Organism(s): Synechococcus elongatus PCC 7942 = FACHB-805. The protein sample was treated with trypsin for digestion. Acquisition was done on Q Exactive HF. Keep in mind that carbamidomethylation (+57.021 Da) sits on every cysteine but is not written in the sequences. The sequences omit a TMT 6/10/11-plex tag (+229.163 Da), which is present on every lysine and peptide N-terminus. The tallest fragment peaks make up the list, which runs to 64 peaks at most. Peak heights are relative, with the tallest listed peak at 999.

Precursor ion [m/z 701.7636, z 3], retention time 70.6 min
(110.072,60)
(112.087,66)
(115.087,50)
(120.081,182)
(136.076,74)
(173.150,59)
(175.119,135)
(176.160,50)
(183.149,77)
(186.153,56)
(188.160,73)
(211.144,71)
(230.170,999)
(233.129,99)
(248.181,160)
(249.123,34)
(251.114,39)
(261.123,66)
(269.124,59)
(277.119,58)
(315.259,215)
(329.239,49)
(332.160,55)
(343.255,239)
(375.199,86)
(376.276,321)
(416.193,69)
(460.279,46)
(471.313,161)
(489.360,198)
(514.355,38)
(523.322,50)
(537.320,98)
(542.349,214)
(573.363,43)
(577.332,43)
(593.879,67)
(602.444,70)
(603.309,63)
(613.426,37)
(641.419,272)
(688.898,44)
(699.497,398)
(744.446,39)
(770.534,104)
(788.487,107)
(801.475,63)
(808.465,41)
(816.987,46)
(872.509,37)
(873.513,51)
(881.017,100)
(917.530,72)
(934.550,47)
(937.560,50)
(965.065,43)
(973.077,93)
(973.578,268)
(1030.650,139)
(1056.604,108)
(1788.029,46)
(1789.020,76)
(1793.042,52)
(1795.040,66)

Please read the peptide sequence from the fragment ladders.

The neutral mass calculated from the precursor m/z 701.7636 and charge 3+ is 2102.269 Da.

With water plus a proton (19.018) as the starting point, the y ladder from the C-terminus reads:
y1 376.276: +357.258 = K(+229.16)
y2 489.360: +113.084 = L/I
y3 602.444: +113.084 = L/I
y4 699.497: +97.053 = P
y5 770.534: +71.037 = A
y7 1030.650: +260.116 = a gap that fits L/I + M(+15.99), or P + Y (order open)
The whole peptide (MH+) lies 1072.63 above the last y ion, matching unidentified residues

b-ion series, N-terminus onward, starting at 1.007 (a proton):
b1 343.255: +342.248 = L/I with the terminal +229.16
b2 471.313: +128.058 = Q
b3 542.349: +71.036 = A
b4 641.419: +99.070 = V
b5 788.487: +147.068 = F
b6 917.530: +129.043 = E

Across the two ladders, b 917.530 to the complement of y 1030.650: 156.10 = R

Partial sequence: LQAVFER[260.116 Da]APLLK. Mass does not tell L from I, so L stands for either.

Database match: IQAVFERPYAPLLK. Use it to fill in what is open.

PY weighs 260.116, for the gap of 260.116.
Peptide mass: 2102.266 Da (calculated).

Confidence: 99%
Explained peaks: Imm-R-17 = 112.087, Imm-F = 120.081, Imm-Y = 136.076, internal-PL-28 = 183.149, internal-PL = 211.144, tag ion = 230.170, internal-PY-28 = 233.129, internal-FE-28 = 249.123, internal-PY = 261.123, internal-FE = 277.119, a1 = 315.259, internal-PYA = 332.160, b1 = 343.255, y1 = 376.276, b2 = 471.313, y2 = 489.360, a3 = 514.355, b7^2+ = 537.320, b3 = 542.349, b8-17^2+ = 577.332, y8^2+ = 593.879, y3 = 602.444, a4 = 613.426, b4 = 641.419, y4 = 699.497, y5 = 770.534, b5 = 788.487, y12^2+ = 816.987, y13-17^2+ = 872.509, y13^2+ = 881.017, b6 = 917.530, y7 = 1030.650, b7-17 = 1056.604
Looks chimeric with: VMIIDLDAER (2+), giving y1 = 175.119, y3 = 375.199, b2 = 460.279, b3 = 573.363, y5 = 603.309, b5 = 801.475